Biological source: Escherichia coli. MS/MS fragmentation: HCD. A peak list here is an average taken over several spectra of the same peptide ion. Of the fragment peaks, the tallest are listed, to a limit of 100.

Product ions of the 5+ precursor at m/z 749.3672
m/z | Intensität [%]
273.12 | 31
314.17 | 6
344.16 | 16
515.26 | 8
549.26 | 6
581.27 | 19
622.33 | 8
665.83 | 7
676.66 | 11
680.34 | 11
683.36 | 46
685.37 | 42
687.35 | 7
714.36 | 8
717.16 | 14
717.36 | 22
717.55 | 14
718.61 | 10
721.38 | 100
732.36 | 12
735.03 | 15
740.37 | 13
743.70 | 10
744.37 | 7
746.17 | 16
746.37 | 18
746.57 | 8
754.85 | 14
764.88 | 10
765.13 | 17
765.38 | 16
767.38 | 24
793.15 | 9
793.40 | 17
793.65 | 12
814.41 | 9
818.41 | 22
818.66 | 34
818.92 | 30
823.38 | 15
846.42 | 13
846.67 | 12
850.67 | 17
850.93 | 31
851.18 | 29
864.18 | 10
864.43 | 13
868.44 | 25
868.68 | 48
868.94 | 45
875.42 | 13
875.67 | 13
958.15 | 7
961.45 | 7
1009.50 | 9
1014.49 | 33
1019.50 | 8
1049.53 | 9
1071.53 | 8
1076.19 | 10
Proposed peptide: SGQAETLADHEGRHLLPSVVHYQQQGHSVGYDAR
Posterior probability: 90%
Not ruled out: none found
PTMs: none
Formula: C160H244N52O53
Calculated monoisotopic mass: 3741.7996 Da
Protein: Chaperone protein HscA (hscA, P0A6Z1)
Protein's organism: Escherichia coli
Ion assignments: b_3 at 273.12 | b_4 at 344.16 | y_14+++ at 549.26 | y_5 at 581.27 | y_18+++ at 676.66 | y_6 at 680.34 | int. PSVVHY at 683.36 | y_19+++ at 714.36 | y_13++ at 754.85 | y_7 at 767.38 | y_14++ at 823.38 | y_9 at 961.45 | y_18++ at 1014.49 | y_27+++ at 1019.50 | b_20++ at 1049.53